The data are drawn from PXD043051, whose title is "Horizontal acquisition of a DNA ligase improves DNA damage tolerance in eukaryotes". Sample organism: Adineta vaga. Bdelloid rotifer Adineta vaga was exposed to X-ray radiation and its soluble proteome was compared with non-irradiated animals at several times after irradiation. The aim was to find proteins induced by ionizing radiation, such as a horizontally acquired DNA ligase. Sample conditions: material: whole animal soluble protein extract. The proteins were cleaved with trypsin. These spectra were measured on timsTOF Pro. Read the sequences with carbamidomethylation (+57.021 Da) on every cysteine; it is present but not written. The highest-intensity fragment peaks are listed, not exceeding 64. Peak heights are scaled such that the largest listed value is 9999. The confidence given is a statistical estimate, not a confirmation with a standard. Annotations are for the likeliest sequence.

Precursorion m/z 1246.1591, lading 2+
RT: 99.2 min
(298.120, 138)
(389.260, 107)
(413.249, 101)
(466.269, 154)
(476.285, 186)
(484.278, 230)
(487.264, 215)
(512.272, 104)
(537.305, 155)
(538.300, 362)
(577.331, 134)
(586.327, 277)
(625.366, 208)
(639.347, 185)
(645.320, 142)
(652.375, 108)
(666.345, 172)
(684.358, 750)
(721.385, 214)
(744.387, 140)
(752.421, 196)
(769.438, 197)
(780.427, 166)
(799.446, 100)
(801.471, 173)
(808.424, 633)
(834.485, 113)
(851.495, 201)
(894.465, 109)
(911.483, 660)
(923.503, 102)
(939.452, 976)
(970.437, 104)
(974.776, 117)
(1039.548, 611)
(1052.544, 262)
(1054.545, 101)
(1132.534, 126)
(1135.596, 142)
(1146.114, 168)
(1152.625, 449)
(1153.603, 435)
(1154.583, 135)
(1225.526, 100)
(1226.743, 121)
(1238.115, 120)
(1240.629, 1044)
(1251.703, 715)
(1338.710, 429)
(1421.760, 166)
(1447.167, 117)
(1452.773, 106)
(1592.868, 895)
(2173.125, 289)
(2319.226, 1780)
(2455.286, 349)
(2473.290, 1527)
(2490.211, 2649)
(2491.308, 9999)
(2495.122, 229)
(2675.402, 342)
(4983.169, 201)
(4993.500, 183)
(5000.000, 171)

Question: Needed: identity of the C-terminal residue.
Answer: Arginine, written R.

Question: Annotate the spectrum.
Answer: 466.27 (b5-H2O) | 476.29 (y4) | 484.28 (b5) | 512.27 (int. PTLAE) | 537.31 (b6-H2O) | 577.33 (y5) | 666.35 (b7-H2O) | 684.36 (b7) | 721.39 (y7) | 808.42 (y8) | 894.47 (b9-NH3) | 911.48 (b9) | 939.45 (y9) | 1039.55 (b10) | 1052.54 (y10) | 1135.60 (b11-NH3) | 1152.63 (b11) | 1153.60 (y11) | 1240.63 (y12) | 1251.70 (b12) | 1338.71 (b13) | 1421.76 (b14-H2O) | 1452.77 (y14) | 2319.23 (y22) | 2491.31 (p)

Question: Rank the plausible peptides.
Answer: ATPTLAELNQLVSTIMSGSTSTLR 0.99

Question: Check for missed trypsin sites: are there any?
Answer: No missed cleavages.

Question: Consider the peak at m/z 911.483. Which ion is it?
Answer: m/z 911.483 is assigned as b9, that is, the first 9 residues (ATPTLAELN), charge 1+.

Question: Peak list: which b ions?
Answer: b5, b7, b9, b10, b11, b12 and b13.

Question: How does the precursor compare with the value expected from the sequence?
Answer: m/z calculated: 1246.1573. Resulting error: +1.5 ppm.